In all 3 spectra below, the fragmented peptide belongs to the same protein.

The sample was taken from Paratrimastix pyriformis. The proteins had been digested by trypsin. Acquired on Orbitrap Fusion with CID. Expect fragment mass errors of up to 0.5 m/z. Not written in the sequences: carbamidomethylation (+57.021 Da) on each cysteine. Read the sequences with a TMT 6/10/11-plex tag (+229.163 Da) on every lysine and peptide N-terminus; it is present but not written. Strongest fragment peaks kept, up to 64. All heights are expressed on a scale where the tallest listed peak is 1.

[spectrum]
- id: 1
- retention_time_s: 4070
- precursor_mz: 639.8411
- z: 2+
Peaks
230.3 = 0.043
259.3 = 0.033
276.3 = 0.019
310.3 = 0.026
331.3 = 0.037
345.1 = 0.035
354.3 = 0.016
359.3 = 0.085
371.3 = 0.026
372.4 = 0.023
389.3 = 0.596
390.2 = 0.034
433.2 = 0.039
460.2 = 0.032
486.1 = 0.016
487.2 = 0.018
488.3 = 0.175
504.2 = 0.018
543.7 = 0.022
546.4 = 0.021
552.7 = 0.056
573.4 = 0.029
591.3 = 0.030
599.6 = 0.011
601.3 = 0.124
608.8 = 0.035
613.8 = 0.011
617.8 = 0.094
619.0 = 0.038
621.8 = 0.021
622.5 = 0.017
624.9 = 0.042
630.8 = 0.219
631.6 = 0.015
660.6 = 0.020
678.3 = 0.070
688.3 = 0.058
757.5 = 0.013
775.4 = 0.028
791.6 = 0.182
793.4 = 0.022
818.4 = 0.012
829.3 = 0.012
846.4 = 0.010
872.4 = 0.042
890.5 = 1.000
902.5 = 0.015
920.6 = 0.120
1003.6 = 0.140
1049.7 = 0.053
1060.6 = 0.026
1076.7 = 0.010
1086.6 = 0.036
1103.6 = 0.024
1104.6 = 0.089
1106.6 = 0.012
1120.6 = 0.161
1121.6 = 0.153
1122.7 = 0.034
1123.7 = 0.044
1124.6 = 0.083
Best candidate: EEISSDLTR
Match confidence: almost certain, 99%
Peak annotations:
- 259.3: y2-NH3
- 331.3: a1
- 359.3: b1
- 371.3: y3-H2O
- 389.3: y3
- 390.2: y3 iso1
- 460.2: a2
- 488.3: b2
- 591.3: y5
- 601.3: b3
- 630.8: prec-H2O++
- 678.3: y6
- 688.3: b4
- 757.5: b5-H2O
- 775.4: b5
- 791.6: y7
- 872.4: b6-H2O
- 890.5: b6
- 902.5: y8-H2O
- 920.6: y8
- 1003.6: b7
- 1086.6: b8-H2O
- 1104.6: b8

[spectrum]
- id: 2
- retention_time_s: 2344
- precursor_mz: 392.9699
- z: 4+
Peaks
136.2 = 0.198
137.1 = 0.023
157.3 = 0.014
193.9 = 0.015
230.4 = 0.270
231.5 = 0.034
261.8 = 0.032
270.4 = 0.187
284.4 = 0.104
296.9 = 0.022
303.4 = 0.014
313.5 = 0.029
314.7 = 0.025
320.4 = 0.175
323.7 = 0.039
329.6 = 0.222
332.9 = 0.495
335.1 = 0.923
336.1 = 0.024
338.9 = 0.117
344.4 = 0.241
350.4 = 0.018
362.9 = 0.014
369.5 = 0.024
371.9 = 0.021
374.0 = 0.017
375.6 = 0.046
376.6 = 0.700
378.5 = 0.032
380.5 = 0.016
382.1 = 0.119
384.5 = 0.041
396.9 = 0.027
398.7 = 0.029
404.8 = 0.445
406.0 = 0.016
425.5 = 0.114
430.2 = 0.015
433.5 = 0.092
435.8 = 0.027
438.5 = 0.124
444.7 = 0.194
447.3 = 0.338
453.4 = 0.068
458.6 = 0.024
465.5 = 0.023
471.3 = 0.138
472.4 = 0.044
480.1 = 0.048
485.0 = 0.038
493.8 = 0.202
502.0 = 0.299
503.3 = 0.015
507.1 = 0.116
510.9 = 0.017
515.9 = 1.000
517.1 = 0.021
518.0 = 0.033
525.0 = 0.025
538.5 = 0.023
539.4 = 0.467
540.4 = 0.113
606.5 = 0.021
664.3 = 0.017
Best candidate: RYDQTHYK
Match confidence: almost certain, 99%
Peak annotations:
- 136.2: imm Y
- 270.4: y2++
- 332.9: b3++
- 338.9: y3++
- 344.4: b6+++
- 376.6: y1
- 396.9: b4++
- 438.5: b5-H2O++
- 447.3: b5++
- 453.4: y5++
- 502.0: y6-H2O++
- 515.9: b6++
- 539.4: y2
- 540.4: y2 iso1

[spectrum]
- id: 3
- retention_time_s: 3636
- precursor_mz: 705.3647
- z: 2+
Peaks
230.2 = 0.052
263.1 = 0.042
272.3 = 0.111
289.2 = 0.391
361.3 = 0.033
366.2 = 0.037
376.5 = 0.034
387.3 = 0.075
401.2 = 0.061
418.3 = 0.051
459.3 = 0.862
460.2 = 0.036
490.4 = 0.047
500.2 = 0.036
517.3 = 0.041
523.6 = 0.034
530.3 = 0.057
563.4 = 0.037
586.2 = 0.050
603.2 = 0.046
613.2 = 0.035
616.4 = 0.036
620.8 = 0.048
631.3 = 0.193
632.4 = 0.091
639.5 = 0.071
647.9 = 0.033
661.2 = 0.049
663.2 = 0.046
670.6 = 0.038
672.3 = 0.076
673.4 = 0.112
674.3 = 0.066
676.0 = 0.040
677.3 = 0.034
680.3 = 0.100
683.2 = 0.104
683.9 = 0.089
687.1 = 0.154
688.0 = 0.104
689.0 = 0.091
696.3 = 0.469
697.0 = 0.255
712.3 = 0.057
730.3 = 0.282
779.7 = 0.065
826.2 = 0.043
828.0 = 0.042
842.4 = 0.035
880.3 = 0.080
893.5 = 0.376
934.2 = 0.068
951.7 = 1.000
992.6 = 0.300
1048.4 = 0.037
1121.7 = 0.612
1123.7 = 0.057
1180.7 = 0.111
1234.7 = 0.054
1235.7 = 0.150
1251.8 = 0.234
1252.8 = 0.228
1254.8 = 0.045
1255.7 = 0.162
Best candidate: GGDATVYVENR
Match confidence: almost certain, 99%
Peak annotations:
- 272.3: y2-NH3
- 289.2: y2
- 401.2: y3-NH3
- 418.3: y3
- 459.3: b3
- 460.2: b3 iso1
- 500.2: y4-NH3
- 517.3: y4
- 530.3: b4
- 613.2: b5-H2O
- 631.3: b5
- 632.4: b5 iso1
- 663.2: y5-NH3
- 680.3: y5
- 696.3: prec-H2O++
- 712.3: b6-H2O
- 730.3: b6
- 893.5: b7
- 951.7: y8
- 992.6: b8
- 1048.4: y9-H2O
- 1121.7: b9
- 1123.7: y10
- 1235.7: b10

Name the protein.
Tenascin (PAPYR_951, A0ABQ8UT77).